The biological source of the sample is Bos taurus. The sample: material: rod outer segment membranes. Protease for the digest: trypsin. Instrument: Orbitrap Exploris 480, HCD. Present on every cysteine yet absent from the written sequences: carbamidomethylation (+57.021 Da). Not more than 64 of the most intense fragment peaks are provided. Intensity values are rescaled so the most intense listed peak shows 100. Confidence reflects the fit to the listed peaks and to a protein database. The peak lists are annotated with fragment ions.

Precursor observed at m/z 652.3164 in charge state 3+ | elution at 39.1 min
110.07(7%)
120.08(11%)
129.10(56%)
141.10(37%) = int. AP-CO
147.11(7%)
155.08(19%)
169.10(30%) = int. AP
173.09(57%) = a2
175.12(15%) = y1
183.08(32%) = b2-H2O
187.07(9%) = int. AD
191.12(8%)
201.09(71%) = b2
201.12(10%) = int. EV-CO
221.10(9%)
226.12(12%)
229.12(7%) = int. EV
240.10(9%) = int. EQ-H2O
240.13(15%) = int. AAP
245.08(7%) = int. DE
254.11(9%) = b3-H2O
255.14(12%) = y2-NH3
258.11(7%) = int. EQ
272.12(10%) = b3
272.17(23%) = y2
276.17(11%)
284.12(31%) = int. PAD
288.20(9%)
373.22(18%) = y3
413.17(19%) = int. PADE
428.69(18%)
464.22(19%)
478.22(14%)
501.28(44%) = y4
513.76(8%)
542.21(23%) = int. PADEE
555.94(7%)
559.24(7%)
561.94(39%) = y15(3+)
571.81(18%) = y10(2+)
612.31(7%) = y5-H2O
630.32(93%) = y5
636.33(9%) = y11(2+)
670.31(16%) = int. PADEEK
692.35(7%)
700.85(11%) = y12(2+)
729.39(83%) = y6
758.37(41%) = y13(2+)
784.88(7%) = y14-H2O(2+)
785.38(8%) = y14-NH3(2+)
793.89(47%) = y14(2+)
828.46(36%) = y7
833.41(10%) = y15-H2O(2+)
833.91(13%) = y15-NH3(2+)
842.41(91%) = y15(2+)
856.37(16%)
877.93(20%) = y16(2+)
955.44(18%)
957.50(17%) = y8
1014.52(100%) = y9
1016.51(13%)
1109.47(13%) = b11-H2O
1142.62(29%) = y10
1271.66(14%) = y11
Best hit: EAAPADEEKGEVVEQTPR
Confidence in the match: secure, 99%
Could also be: nothing close
PTMs: none | Formula: C81H131N23O33 | Calculated mass: 1953.9280 Da | Share of listed intensity explained: 81% | Backbone bonds with an ion: 16 of 17 | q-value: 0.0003 | Observed mass: 1953.927 Da | Cleavage: one end was not made by the enzyme | Order not fixed by the main ion series: E1-A2